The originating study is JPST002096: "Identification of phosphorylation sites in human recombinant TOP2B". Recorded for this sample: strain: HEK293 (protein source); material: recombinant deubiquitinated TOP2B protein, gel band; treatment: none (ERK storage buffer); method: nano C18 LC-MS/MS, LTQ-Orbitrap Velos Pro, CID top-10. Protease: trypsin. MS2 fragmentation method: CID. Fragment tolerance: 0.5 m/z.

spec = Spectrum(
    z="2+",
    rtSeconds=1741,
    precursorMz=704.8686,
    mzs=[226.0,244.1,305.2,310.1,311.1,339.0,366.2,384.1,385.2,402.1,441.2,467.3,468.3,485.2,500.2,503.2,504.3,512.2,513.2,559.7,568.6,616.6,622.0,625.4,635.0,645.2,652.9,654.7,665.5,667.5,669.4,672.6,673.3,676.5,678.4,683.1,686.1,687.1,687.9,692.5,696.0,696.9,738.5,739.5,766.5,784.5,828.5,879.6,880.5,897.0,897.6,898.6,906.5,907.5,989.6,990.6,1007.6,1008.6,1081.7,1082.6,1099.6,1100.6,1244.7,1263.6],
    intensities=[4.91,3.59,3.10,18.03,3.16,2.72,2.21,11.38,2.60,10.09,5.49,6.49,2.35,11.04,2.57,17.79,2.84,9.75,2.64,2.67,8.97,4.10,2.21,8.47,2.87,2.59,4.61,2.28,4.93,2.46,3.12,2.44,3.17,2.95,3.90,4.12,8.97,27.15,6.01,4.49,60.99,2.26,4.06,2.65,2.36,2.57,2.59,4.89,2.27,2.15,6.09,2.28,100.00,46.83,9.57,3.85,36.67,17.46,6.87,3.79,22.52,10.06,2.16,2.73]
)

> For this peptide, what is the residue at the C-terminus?
Lysine (K).

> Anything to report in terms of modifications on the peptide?
No modifications to list.

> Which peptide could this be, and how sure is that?
GTDKTPALISDYK
Conf.: high, 99%

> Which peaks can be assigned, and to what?
310.1 = y2 | 402.1 = b4 | 485.2 = b5-18 | 503.2 = b5 | 512.2 = y4 | 513.2 = y4+i | 568.6 = y10(2+) | 625.4 = y5 | 676.5 = y12(2+) | 696.0 = precursor-18(2+) | 738.5 = y6 | 766.5 = b8-18 | 784.5 = b8 | 879.6 = b9-18 | 897.6 = b9 | 898.6 = b9+i | 906.5 = y8 | 907.5 = y8+i | 989.6 = y9-18 | 1007.6 = y9 | 1008.6 = y9+i | 1081.7 = b11-18 | 1099.6 = b11 | 1100.6 = b11+i | 1244.7 = b12-18